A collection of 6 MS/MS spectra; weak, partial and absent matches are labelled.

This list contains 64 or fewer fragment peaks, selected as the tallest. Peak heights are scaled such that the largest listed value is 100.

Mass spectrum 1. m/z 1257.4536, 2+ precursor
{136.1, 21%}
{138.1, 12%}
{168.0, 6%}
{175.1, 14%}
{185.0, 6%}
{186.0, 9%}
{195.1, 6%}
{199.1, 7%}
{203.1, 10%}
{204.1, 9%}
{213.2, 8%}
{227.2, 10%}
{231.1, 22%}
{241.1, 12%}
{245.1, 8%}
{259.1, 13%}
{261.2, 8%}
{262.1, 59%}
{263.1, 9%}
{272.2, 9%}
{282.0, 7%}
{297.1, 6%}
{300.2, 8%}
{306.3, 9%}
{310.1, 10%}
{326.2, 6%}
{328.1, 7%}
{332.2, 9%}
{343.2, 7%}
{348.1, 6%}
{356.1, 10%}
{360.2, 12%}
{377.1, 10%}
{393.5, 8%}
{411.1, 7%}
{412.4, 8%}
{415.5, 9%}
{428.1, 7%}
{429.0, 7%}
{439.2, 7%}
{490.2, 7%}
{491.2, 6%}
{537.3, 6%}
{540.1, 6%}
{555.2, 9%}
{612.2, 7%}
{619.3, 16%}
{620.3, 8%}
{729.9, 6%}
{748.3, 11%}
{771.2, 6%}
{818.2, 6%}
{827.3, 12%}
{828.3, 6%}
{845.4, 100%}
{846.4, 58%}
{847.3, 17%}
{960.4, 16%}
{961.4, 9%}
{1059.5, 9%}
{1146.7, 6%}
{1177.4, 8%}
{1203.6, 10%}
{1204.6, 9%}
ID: TEEES[+79.9663]ETES[+79.9663]EGSVDPEELDSR, 40% / TEEESET[+79.9663]ES[+79.9663]EGSVDPEELDSR, 35% / TEEES[+79.9663]ET[+79.9663]ESEGSVDPEELDSR, 15%
From protein: Translation initiation factor eIF2B subunit epsilon (Eif2b5, Q8CHW4)
Ions assigned for the leading candidate: 175.1 (y_1), 203.1 (a_2), 213.2 (b_2-H2O), 231.1 (b_2), 245.1 (y_2-NH3), 262.1 (y_2), 332.2 (a_3), 360.2 (b_3), 377.1 (y_3), 490.2 (y_4), 619.3 (y_5), 620.3 (y_5 isotope), 748.3 (y_6), 827.3 (y_7-H2O), 845.4 (y_7), 846.4 (y_7 isotope), 960.4 (y_8), 961.4 (y_8 isotope), 1059.5 (y_9), 1146.7 (y_10), 1203.6 (y_11), 1204.6 (y_11 isotope)

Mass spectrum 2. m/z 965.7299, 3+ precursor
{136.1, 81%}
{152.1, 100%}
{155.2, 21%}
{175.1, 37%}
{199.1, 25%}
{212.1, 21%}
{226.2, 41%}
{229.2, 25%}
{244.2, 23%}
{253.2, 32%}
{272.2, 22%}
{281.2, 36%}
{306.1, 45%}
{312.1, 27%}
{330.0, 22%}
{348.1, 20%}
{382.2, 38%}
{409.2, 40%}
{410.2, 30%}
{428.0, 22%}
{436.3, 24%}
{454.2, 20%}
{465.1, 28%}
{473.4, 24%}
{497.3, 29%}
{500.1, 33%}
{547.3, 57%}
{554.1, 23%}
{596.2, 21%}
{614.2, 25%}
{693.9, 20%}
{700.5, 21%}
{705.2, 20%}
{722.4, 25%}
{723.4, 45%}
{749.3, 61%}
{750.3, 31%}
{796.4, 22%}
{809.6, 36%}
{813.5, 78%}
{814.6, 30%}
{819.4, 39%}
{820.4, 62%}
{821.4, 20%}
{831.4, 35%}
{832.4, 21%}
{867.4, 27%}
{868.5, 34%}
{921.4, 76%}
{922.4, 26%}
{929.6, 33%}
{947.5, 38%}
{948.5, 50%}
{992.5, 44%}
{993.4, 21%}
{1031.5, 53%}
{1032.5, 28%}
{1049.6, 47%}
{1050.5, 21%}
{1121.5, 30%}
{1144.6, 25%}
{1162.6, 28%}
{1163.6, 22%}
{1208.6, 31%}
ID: EPASSIHDETLPGGS[+79.9663]ESEATASDEENR, 35% / EPAS[+79.9663]SIHDETLPGGSESEATASDEENR, 20% / EPASS[+79.9663]IHDETLPGGSESEATASDEENR, 10% / EPASSIHDET[+79.9663]LPGGSESEATASDEENR, 10%
Ions assigned for the leading candidate: 175.1 (y_1), 199.1 (a_2), 272.2 (y_2-NH3), 454.2 (b_5-H2O), 547.3 (y_4), 722.4 (b_7), 749.3 (y_6), 750.3 (y_6 isotope), 809.6 (y_16-H3PO4++ or y_15++), 819.4 (b_8-H2O), 820.4 (y_7), 821.4 (y_7 isotope), 921.4 (y_8), 922.4 (y_8 isotope), 992.5 (y_9), 993.4 (y_9 isotope), 1121.5 (y_10), 1162.6 (b_11-H2O), 1163.6 (b_11-H2O isotope), 1208.6 (y_11)

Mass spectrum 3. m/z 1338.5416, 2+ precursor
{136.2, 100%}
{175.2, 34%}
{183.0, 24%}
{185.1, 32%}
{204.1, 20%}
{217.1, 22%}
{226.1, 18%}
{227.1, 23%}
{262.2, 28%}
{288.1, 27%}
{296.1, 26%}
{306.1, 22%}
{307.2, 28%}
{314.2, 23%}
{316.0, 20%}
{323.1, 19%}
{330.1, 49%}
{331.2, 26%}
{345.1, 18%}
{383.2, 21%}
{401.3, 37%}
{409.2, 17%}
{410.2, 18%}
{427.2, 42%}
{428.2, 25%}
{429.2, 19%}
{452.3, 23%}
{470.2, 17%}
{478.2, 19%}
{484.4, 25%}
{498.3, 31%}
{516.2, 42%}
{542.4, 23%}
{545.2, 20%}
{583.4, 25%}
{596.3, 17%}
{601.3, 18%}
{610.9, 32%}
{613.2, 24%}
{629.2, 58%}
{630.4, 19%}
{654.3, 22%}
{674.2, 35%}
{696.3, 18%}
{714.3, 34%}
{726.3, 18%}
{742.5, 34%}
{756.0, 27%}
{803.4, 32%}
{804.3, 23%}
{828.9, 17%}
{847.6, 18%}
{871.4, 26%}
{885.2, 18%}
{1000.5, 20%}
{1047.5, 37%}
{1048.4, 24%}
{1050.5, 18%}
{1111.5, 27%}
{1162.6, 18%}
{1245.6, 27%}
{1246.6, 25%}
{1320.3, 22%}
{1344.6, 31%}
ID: no confident match

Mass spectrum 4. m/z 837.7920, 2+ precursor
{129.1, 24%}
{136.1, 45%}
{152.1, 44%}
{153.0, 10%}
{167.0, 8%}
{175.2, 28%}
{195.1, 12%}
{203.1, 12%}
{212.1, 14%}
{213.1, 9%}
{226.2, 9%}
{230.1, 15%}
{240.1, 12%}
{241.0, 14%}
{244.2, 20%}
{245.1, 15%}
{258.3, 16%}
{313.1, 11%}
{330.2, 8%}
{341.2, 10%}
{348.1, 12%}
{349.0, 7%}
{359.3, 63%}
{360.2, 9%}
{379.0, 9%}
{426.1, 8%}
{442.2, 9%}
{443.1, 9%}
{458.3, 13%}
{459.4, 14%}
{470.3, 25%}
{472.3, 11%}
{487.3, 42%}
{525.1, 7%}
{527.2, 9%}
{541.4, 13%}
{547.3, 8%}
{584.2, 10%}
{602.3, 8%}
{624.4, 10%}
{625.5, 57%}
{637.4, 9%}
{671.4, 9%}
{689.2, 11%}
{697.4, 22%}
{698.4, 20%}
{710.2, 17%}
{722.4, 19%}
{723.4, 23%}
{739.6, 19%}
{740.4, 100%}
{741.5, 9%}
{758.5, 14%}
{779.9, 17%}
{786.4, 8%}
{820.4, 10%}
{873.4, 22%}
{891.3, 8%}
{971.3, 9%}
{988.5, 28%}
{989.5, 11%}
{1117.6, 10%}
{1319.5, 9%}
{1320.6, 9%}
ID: QESDEDS[+79.9663]DSDQPSR, 90% / QESDEDSDS[+79.9663]DQPSR, 5%
From protein: RNA polymerase-associated protein CTR9 homolog (Ctr9, Q62018) | Residues the ladder does not order: Q1-E2, S3-D6, S7-D8, P12-S13
Ions assigned for the leading candidate: 175.2 (y_1), 230.1 (a_2), 240.1 (b_2-H2O), 241.0 (b_2-NH3), 244.2 (y_2-H2O), 258.3 (b_2), 341.2 (y_3-H2O), 359.3 (y_3), 360.2 (y_3 isotope), 442.2 (b_4-H2O), 470.3 (y_4-NH3), 487.3 (y_4), 584.2 (y_5-H2O), 602.3 (y_5), 671.4 (y_6-H2O), 689.2 (y_6), 786.4 (y_7-H2O), 873.4 (y_8-H3PO4), 971.3 (y_8), 988.5 (y_9-H3PO4), 989.5 (y_9-H3PO4 isotope), 1117.6 (y_10-H3PO4), 1319.5 (y_12-H3PO4), 1320.6 (y_12-H3PO4 isotope)

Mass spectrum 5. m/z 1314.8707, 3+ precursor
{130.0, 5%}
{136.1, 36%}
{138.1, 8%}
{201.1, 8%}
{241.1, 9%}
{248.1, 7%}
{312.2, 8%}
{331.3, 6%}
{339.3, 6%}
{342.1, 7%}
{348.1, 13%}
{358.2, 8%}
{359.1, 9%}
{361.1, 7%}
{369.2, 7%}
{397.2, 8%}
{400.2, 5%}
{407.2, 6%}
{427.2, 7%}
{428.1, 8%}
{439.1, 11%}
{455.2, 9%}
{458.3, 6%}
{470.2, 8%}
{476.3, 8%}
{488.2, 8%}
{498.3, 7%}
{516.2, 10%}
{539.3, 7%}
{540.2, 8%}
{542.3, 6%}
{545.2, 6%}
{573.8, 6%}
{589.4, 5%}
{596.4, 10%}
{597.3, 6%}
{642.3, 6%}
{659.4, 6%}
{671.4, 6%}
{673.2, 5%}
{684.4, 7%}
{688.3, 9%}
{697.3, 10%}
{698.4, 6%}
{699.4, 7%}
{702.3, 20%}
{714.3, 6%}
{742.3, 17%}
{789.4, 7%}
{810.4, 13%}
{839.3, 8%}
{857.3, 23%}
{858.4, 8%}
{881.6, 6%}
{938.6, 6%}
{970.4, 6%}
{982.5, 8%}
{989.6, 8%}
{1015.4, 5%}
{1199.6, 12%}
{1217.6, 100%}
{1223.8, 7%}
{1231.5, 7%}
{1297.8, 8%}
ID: not identified

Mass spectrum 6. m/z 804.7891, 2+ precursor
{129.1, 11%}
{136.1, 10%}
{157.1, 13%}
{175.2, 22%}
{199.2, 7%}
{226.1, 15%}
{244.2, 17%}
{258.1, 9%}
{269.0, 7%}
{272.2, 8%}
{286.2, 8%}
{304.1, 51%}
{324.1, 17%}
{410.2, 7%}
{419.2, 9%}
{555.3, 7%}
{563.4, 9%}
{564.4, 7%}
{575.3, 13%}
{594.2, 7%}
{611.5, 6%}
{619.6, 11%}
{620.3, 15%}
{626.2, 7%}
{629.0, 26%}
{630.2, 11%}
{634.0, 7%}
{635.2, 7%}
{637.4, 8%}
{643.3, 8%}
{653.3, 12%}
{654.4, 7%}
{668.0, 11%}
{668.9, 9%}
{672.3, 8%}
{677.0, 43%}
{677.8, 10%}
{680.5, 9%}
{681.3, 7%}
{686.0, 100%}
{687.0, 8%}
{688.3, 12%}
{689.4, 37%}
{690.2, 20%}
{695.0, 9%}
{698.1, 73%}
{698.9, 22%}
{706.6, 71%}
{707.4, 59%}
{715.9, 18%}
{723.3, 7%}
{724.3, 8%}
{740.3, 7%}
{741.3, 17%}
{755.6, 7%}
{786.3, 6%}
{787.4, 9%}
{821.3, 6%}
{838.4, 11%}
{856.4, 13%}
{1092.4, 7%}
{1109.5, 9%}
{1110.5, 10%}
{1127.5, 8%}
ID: RS[+79.9663]PSS[+79.9663]EDDRDER, 70% / RS[+79.9663]PS[+79.9663]SEDDRDER, 25%
From protein: Katanin p80 WD40 repeat-containing subunit B1 (Katnb1, Q8BG40)
Ions assigned for the leading candidate: 129.1 (a_1), 157.1 (y_1-H2O), 175.2 (y_1), 226.1 (b_2-H3PO4), 286.2 (y_2-H2O), 304.1 (y_2), 324.1 (b_2), 410.2 (b_4-H3PO4), 419.2 (y_3), 575.3 (y_4), 594.2 (y_10-H3PO4++), 643.3 (y_10++), 653.3 (b_10++), 672.3 (y_5-H2O), 786.3 (b_6-H2O), 821.3 (b_7-H3PO4), 1092.4 (b_9-H3PO4)

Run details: Source species: Mus musculus. The peptides were measured on Orbitrap Fusion Lumos. Fragment tolerance: 0.5 m/z.